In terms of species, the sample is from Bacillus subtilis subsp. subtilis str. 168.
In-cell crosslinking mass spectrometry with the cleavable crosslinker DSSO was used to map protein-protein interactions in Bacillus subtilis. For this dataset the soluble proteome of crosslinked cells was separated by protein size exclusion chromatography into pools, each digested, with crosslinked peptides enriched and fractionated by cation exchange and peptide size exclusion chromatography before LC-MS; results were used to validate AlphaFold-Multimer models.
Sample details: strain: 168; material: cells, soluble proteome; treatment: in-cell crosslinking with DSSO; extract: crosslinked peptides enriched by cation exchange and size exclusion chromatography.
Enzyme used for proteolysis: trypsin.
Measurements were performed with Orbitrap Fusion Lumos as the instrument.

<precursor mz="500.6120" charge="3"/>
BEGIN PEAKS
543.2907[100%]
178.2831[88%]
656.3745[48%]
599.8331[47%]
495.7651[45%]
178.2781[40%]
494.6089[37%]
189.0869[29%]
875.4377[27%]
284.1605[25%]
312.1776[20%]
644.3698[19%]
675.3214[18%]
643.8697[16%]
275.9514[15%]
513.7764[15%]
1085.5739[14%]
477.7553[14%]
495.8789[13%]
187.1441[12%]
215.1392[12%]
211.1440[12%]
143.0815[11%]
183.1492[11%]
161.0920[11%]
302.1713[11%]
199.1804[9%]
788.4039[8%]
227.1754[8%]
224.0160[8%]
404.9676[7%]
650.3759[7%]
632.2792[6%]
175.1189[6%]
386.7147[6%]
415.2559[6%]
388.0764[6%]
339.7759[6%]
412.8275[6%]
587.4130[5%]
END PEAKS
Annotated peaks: y1 175.12, y2 312.18, y5 675.32, y6 788.40, y7 875.44, y9 1085.57, y9(2+) 543.29, y10(2+) 599.83, y11(2+) 656.37, b2 189.09, b3 302.17, b4 415.26, b3-H2O 284.16, a2 161.09, precursor-H2O(3+) 494.61, internal LP-CO 183.15, internal TI-CO 187.14, internal IL-CO 199.18, internal LP 211.14, internal TI 215.14, internal IL 227.18
Shortlist: {"STILPLSLTFDHR": "almost certain"}
Modified residues: none; Monoisotopic mass: 1498.8144 Da; Bond coverage: 8 of 12; Protein: Dihydrolipoyllysine-residue acetyltransferase component of acetoin cleaving system (acoC, O31550); Location: 360-372; Precursor neutral mass: 1498.814 Da